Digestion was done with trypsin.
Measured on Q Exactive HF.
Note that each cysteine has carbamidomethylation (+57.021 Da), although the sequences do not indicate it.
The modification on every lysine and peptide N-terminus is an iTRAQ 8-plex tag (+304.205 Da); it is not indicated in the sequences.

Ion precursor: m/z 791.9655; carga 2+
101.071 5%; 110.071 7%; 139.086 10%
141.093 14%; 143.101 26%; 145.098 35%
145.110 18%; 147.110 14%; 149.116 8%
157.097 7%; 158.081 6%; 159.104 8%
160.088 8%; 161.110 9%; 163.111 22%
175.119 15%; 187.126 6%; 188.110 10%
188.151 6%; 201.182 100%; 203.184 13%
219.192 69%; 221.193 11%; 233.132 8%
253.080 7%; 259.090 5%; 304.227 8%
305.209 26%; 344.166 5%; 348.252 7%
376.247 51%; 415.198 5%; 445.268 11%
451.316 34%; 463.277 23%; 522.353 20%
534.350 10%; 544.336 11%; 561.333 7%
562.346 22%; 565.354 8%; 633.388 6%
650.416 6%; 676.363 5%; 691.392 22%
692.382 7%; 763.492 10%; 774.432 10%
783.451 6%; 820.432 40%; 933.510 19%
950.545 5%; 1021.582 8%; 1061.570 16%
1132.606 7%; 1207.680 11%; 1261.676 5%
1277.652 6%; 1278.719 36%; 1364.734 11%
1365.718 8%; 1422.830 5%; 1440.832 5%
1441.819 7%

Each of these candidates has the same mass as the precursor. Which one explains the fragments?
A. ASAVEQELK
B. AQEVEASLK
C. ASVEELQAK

Option C. Counting the matched b and y ions gives 7 for A, 4 for B and 14 for C.

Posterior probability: 0.99
Matched peaks: imm. Q 101.071 | cleaved tag 305.209 | a1+ 348.252 | b1+ 376.247 | b2-H2O+ 445.268 | y1+ 451.316 | b2+ 463.277 | y2+ 522.353 | a3+ 534.350 | b3-H2O+ 544.336 | b3+ 562.346 | y3-NH3+ 633.388 | y3+ 650.416 | b4+ 691.392 | y4+ 763.492 | parent-NH3++ 783.451 | b5+ 820.432 | b6+ 933.510 | y6+ 1021.582 | b7+ 1061.570 | b8+ 1132.606 | y8+ 1207.680